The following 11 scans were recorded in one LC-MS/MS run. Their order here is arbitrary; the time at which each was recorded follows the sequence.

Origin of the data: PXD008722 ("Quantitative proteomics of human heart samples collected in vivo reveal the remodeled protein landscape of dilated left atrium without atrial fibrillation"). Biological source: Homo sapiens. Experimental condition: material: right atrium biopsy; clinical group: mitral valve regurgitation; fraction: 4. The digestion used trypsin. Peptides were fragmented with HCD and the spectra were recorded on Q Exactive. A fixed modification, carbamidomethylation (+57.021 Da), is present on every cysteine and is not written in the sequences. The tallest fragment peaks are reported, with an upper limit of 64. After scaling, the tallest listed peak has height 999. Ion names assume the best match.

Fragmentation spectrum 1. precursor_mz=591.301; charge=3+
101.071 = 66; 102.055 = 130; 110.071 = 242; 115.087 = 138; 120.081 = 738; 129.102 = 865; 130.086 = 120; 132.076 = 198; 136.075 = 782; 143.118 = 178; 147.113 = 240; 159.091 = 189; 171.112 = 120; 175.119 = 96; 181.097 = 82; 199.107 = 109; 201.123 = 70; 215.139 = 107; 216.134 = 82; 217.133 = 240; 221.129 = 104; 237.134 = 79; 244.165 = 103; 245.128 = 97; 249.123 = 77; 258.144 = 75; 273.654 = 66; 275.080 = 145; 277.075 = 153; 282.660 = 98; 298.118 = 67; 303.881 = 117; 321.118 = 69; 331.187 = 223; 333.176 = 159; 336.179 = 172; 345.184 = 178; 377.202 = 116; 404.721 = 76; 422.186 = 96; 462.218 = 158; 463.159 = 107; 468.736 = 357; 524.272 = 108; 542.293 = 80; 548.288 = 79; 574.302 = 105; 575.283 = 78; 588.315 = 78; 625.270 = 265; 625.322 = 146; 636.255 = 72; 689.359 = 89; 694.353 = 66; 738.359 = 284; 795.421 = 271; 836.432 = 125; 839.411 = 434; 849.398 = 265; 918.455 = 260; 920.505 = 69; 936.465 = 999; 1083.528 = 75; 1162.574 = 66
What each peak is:
147.113  y1 +K
333.176  y3 +GE
462.218  y4 +E
738.359  y6 +IY
839.411  y7 +T
936.465  y8 +P
468.736  y8(2+)
1083.528  y9 +F
216.134  b2 +SK
689.359  b6
345.184  b6(2+)
836.432  b7 +F
129.102  y1-H2O
130.086  y1-NH3
258.144  y2-H2O
918.455  y8-H2O
1162.574  y10-H2O
199.107  b2-NH3
575.283  b5-NH3
336.179  b6-H2O(2+)
215.139  int. TI
217.133  int. FP-CO
221.129  int. TF-CO
245.128  int. FP
249.123  int. TF
101.071  immonium Q
102.055  immonium E
120.081  immonium F
136.075  immonium Y
Leading candidate: SKQTFPFPTIYEGEK - 99%
Elution time: 46.8 minutes

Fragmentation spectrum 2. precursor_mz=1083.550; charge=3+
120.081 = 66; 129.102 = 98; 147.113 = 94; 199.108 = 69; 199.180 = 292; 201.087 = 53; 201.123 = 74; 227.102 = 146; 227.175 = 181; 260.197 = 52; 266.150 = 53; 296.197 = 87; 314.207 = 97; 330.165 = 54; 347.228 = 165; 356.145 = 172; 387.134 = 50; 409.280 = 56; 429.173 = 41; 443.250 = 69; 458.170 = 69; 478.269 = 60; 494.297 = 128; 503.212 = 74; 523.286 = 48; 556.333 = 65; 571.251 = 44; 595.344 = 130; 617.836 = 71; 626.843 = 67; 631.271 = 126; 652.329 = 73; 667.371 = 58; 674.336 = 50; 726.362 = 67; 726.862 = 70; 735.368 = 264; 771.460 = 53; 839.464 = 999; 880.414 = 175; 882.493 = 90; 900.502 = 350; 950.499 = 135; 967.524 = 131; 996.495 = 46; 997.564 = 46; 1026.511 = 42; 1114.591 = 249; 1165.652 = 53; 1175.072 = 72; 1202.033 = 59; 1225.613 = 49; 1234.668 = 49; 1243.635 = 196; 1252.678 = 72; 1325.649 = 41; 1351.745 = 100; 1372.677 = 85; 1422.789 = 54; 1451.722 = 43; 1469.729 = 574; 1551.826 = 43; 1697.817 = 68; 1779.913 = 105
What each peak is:
147.113  y1 +K
260.197  y2 +L
347.228  y3 +S
494.297  y4 +F
595.344  y5 +T
839.464  y7 +PF
967.524  y8 +Q
1114.591  y9 +F
1243.635  y10 +E
1372.677  y11 +E
1469.729  y12 +P
735.368  y12(2+)
1697.817  y15 +GGN
1175.072  y22(2+)
227.175  b2 +II
314.207  b3 +S
556.333  b5 +LE
771.460  b7 +SK
900.502  b8 +E
997.564  b9 +P
1165.652  b11 +PA
1252.678  b12 +S
626.843  b12(2+)
1351.745  b13 +V
1422.789  b14 +A
1551.826  b15 +E
1779.913  b18 +GGN
1451.722  b27(2+)
129.102  y1-H2O
950.499  y8-NH3
1225.613  y10-H2O
726.362  y12-H2O(2+)
726.862  y12-NH3(2+)
296.197  b3-H2O
409.280  b4-H2O
882.493  b8-H2O
1234.668  b12-H2O
617.836  b12-H2O(2+)
667.371  b13-H2O(2+)
199.180  a2
199.108  int. EP-CO
201.087  int. AE
201.123  int. IS
227.102  int. EP
266.150  int. PPA
330.165  int. SLE
356.145  int. PEE
443.250  int. ISLE
503.212  int. PEEF
523.286  int. PPASVA
631.271  int. PEEFQ
120.081  immonium F
Leading candidate: IISLESKEPPASVAEGGNPEEFQPFTFSLK - 99%
Elution time: 55.0 minutes

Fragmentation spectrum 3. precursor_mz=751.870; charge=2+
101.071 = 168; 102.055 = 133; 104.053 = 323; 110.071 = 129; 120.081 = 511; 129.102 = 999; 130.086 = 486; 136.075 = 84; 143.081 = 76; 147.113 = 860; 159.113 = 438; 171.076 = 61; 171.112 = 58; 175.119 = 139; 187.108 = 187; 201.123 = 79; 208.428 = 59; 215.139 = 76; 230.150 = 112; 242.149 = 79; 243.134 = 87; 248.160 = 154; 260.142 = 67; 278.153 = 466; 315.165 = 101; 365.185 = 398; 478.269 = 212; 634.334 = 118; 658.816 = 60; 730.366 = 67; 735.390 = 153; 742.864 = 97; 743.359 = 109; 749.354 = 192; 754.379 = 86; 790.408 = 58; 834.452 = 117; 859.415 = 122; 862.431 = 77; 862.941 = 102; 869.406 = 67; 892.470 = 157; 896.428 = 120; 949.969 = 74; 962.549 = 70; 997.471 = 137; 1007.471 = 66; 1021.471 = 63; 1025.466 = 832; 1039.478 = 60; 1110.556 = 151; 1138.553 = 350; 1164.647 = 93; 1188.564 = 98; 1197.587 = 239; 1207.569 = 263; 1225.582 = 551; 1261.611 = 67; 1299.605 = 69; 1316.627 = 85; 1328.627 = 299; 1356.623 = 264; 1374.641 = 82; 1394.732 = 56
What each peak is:
147.113  y1 +K
278.153  y2 +M
365.185  y3 +S
478.269  y4 +L
754.379  y6 +FE
869.406  y7 +D
1188.564  y9 +YR
1316.627  y10 +Q
658.816  y10(2+)
187.108  b2 +SV
315.165  b3 +Q
634.334  b5 +YR
749.354  b6 +D
896.428  b7 +F
1025.466  b8 +E
1138.553  b9 +L
1225.582  b10 +S
1356.623  b11 +M
129.102  y1-H2O
130.086  y1-NH3
260.142  y2-H2O
1299.605  y10-NH3
1207.569  b10-H2O
159.113  a2
997.471  a8
1110.556  a9
1197.587  a10
1328.627  a11
742.864  precursor-H2O(2+)
743.359  precursor-NH3(2+)
201.123  int. LS
215.139  int. EL-CO
243.134  int. EL
101.071  immonium Q
102.055  immonium E
104.053  immonium M
120.081  immonium F
136.075  immonium Y
Leading candidate: SVQYRDFELSMK - 99%
Elution time: 38.9 minutes

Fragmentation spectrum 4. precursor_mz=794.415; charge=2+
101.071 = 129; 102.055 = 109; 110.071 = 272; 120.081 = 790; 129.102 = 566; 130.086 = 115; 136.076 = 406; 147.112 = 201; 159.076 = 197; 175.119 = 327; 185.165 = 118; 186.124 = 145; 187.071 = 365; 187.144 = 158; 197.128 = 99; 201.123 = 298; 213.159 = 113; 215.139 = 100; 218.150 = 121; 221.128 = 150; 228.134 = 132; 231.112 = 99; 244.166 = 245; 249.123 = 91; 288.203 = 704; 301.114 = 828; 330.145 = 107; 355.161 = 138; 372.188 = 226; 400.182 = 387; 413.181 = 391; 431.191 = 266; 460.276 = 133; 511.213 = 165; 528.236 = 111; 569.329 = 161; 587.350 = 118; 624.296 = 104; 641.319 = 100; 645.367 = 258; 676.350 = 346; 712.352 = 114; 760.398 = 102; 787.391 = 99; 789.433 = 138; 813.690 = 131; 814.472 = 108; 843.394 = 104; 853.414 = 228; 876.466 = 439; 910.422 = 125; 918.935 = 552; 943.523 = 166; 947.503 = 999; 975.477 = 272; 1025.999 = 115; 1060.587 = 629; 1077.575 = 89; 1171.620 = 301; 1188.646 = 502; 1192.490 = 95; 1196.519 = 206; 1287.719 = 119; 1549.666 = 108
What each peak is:
147.112  y1 +K
218.150  y2 +A
460.276  y4 +EL
676.350  y6 +SE
789.433  y7 +I
876.466  y8 +S
947.503  y9 +A
1060.587  y10 +I
1188.646  y11 +Q
1287.719  y12 +V
187.071  b2 +DA
301.114  b3 +N
400.182  b4 +V
528.236  b5 +Q
641.319  b6 +I
129.102  y1-H2O
130.086  y1-NH3
201.123  y2-NH3
1171.620  y11-NH3
511.213  b5-NH3
624.296  b6-NH3
159.076  a2
372.188  a4
228.134  int. VQ
101.071  immonium Q
102.055  immonium E
Leading candidate: DANVQIASISEELAK - 99%
Elution time: 52.5 minutes

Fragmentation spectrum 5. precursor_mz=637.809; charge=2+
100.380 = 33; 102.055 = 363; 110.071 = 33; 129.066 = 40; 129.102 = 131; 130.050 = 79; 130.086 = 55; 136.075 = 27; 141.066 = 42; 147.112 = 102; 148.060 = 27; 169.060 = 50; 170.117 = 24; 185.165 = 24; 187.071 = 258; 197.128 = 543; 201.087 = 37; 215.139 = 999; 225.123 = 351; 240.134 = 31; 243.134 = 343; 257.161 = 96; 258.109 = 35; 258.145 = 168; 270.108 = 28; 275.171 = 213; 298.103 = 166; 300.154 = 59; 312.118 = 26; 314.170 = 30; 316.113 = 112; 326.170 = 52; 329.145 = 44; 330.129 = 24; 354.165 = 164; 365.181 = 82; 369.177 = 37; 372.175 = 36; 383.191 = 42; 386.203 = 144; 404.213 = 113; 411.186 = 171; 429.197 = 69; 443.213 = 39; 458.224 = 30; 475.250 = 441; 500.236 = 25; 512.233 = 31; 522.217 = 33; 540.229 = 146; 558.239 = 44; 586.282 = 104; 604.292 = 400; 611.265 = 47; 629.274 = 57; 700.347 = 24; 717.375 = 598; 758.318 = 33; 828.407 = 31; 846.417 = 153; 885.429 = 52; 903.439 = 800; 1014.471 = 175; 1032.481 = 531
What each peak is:
147.112  y1 +K
275.171  y2 +Q
404.213  y3 +E
475.250  y4 +A
604.292  y5 +E
717.375  y6 +L
846.417  y7 +E
903.439  y8 +G
1032.481  y9 +E
243.134  b2 +EL
372.175  b3 +E
429.197  b4 +G
558.239  b5 +E
129.102  y1-H2O
130.086  y1-NH3
257.161  y2-H2O
258.145  y2-NH3
386.203  y3-H2O
458.224  y4-NH3
586.282  y5-H2O
700.347  y6-NH3
828.407  y7-H2O
885.429  y8-H2O
1014.471  y9-H2O
225.123  b2-H2O
354.165  b3-H2O
411.186  b4-H2O
540.229  b5-H2O
102.055  a1
215.139  a2
169.060  int. EG-H2O
187.071  int. EG
201.087  int. EA
258.109  int. EQ
298.103  int. EGE-H2O
300.154  int. LEG
312.118  int. EAE-H2O
314.170  int. LEA
316.113  int. EGE
329.145  int. AEQ
330.129  int. EAE
443.213  int. ELEA
Leading candidate: ELEGELEAEQK - 99%
Elution time: 25.3 minutes

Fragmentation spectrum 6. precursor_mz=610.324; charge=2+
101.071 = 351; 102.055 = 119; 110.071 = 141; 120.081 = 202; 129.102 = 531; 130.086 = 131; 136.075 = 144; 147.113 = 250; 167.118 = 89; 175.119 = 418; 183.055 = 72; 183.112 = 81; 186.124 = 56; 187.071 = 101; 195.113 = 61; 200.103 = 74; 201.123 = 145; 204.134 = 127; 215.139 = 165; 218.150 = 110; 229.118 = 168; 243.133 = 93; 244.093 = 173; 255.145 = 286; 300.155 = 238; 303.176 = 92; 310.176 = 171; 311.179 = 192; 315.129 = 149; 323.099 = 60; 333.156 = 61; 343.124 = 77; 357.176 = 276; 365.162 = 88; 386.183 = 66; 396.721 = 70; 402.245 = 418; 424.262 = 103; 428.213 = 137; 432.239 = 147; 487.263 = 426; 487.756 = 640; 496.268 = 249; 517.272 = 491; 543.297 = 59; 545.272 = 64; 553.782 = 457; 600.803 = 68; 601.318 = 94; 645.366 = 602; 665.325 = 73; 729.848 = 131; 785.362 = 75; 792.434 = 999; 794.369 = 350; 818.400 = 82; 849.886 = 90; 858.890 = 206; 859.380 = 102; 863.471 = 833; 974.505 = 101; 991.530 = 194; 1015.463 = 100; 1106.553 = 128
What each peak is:
175.119  y1 +R
303.176  y2 +Q
402.245  y3 +V
517.272  y4 +D
645.366  y5 +K
792.434  y6 +F
396.721  y6(2+)
863.471  y7 +A
432.239  y7(2+)
991.530  y8 +Q
496.268  y8(2+)
1106.553  y9 +D
553.782  y9(2+)
229.118  b2 +LD
357.176  b3 +Q
428.213  b4 +A
818.400  b7 +FKD
974.505  y8-NH3
487.263  y8-H2O(2+)
487.756  y8-NH3(2+)
545.272  y9-NH3(2+)
201.123  a2
601.318  precursor-H2O(2+)
200.103  int. QA
244.093  int. DQ
315.129  int. DQA
101.071  immonium Q
120.081  immonium F
Leading candidate: LDQAFKDVQR - 99%
Elution time: 18.6 minutes

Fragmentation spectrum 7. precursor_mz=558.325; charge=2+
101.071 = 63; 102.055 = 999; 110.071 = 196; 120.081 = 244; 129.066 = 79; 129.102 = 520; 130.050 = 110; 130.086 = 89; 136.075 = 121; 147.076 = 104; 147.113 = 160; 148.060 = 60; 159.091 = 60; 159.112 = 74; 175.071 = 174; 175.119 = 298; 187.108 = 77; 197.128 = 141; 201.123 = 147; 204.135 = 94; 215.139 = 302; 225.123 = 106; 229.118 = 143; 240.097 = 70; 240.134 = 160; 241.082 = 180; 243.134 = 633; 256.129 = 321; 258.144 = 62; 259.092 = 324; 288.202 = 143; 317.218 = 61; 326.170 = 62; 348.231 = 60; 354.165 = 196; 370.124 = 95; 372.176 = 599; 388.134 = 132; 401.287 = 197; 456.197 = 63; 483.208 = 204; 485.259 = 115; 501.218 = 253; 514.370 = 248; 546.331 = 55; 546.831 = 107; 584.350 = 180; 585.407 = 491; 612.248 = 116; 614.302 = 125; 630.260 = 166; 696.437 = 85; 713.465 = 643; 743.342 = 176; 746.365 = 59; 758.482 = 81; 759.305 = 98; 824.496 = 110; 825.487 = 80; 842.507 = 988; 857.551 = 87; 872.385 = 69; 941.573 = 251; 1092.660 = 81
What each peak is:
175.119  y1 +R
288.202  y2 +L
401.287  y3 +L
514.370  y4 +L
585.407  y5 +A
713.465  y6 +Q
842.507  y7 +E
941.573  y8 +V
175.071  b2 +SS
696.437  y6-NH3
824.496  y7-H2O
825.487  y7-NH3
256.129  b3-H2O
147.076  a2
101.071  immonium Q
102.055  immonium E
Leading candidate: SSVEQALLLR - 99%
Elution time: 42.8 minutes

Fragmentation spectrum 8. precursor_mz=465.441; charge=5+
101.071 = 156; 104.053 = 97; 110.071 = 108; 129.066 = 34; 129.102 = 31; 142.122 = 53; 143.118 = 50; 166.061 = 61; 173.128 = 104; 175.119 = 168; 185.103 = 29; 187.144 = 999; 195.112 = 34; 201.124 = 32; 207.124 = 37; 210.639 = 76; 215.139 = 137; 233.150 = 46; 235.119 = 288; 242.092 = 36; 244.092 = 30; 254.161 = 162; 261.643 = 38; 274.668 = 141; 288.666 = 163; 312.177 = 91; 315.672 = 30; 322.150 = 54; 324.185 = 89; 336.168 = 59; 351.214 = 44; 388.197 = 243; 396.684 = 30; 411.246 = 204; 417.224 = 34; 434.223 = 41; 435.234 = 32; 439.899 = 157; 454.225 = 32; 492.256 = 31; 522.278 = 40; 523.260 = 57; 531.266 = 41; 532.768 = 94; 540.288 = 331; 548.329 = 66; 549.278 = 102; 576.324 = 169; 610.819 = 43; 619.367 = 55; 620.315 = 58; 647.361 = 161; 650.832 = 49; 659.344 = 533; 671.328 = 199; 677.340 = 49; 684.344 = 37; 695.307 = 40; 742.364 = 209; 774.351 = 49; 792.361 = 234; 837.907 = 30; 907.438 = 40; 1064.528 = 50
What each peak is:
175.119  y1 +R
312.177  y2 +H
411.246  y3 +V
540.288  y4 +E
671.328  y5 +M
336.168  y5(2+)
742.364  y6 +A
1064.528  y9 +PPQ
532.768  y9(2+)
610.819  y10(2+) +R
659.344  y11(2+) +P
439.899  y11(3+)
837.907  y16(2+)
215.139  b2 +TL
522.278  y4-H2O
523.260  y4-NH3
261.643  y4-H2O(2+)
650.832  y11-NH3(2+)
187.144  a2
129.066  int. GA
173.128  int. SL-CO
195.112  int. PP
201.124  int. SL
207.124  int. PH-CO
235.119  int. PH
244.092  int. AGD
254.161  int. PR
322.150  int. PHS
351.214  int. PRP
435.234  int. LPHS
492.256  int. PHSLG
549.278  int. PHSLGG
576.324  int. PRPPQ
647.361  int. PRPPQA
101.071  immonium Q
104.053  immonium M
110.071  immonium H
Leading candidate: TLPHSLGGAGDPRPPQAMEVHR - 99%
Elution time: 28.4 minutes

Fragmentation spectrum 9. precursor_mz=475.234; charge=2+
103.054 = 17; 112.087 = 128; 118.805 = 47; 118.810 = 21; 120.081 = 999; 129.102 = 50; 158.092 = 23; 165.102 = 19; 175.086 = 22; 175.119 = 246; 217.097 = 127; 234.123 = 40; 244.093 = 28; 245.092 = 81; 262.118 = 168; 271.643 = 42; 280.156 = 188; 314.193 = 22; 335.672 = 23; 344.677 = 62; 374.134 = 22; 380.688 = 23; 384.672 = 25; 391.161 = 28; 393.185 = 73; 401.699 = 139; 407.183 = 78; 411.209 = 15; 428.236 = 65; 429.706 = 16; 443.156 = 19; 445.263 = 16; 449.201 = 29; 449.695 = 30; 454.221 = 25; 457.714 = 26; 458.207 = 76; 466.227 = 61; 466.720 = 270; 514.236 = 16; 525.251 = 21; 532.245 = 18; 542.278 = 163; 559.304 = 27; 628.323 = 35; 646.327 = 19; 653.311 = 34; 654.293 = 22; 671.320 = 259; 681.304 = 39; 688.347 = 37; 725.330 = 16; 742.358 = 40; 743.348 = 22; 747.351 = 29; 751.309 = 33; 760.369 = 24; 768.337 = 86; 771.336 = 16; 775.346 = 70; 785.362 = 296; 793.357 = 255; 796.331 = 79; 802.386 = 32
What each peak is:
175.119  y1 +R
445.263  y3 +NR
559.304  y4 +N
280.156  y4(2+)
688.347  y5 +E
344.677  y5(2+)
802.386  y6 +N
401.699  y6(2+)
262.118  b2 +FN
391.161  b3 +E
775.346  b6 +NNR
158.092  y1-NH3
314.193  y2-NH3
428.236  y3-NH3
542.278  y4-NH3
271.643  y4-NH3(2+)
671.320  y5-NH3
335.672  y5-H2O(2+)
785.362  y6-NH3
393.185  y6-NH3(2+)
245.092  b2-NH3
374.134  b3-NH3
234.123  a2
747.351  a6
466.227  precursor-H2O(2+)
466.720  precursor-NH3(2+)
244.093  int. NE
514.236  int. ENNR
112.087  immonium R-NH3
120.081  immonium F
Leading candidate: FNENNRR - 98%
Elution time: 3.1 minutes

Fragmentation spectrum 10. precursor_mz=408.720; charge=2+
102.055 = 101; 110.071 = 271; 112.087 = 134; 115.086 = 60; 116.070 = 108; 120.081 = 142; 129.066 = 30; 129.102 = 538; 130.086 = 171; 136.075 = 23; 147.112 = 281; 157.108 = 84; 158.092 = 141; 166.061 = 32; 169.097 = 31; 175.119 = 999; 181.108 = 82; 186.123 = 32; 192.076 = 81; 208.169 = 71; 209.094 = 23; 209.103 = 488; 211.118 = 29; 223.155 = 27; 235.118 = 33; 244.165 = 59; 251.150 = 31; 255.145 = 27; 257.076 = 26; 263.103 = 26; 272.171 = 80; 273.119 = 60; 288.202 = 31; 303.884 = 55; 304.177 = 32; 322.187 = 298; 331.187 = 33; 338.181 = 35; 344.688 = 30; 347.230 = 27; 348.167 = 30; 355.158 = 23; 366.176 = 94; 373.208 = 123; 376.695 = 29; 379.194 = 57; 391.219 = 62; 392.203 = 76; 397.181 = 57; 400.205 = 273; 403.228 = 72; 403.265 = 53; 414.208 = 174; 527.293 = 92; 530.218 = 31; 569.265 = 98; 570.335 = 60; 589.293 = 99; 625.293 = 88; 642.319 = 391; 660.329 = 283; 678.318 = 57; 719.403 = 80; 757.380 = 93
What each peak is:
175.119  y1 +R
403.228  y3 +LD
589.293  y5 +GE
660.329  y6 +A
414.208  b4
527.293  b5 +L
642.319  b6 +D
157.108  y1-H2O
158.092  y1-NH3
273.119  y2-NH3
211.118  b2-NH3
397.181  b4-NH3
255.145  b5-H2O(2+)
625.293  b6-NH3
400.205  precursor-NH3(2+)
102.055  immonium E
112.087  immonium R-NH3
Leading candidate: RAGELDR - 98%
Elution time: 4.2 minutes

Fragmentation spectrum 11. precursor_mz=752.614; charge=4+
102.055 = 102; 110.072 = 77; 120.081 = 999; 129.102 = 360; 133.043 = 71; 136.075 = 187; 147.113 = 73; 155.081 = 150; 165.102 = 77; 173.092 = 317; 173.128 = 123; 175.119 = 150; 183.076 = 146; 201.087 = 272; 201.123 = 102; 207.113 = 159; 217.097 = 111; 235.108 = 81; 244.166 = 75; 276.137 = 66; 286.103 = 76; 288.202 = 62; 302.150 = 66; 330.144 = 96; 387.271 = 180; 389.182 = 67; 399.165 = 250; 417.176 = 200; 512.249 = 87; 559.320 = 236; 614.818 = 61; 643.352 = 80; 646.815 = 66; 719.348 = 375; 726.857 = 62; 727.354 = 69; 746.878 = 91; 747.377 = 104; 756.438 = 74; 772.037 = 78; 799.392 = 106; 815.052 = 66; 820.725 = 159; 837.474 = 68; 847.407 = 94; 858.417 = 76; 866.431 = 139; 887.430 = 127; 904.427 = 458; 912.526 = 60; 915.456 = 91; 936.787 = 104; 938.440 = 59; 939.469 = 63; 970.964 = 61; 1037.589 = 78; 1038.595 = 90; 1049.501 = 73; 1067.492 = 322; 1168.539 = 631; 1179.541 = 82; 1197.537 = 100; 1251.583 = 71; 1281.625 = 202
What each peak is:
175.119  y1 +R
288.202  y2 +L
387.271  y3 +V
559.320  y5 +GD
719.348  y6 +C
847.407  y7 +Q
904.427  y8 +G
1067.492  y9 +Y
1168.539  y10 +T
1281.625  y11 +I
820.725  y21(3+)
858.417  y22(3+) +L
887.430  y23(3+) +S
201.087  b2 +EA
970.964  b17(2+)
183.076  b2-H2O
330.144  b3-H2O
417.176  b4-H2O
1049.501  b9-H2O
102.055  a1
173.092  a2
173.128  int. SL-CO
201.123  int. SL
207.113  int. FS-CO
217.097  int. FS-H2O
235.108  int. FS
276.137  int. M(ox)K
120.081  immonium F
133.043  immonium C(cam)
136.075  immonium Y
Leading candidate: EAFSLFDRTPTGEM(ox)KITYGQCGDVLR - 99%
Elution time: 50.8 minutes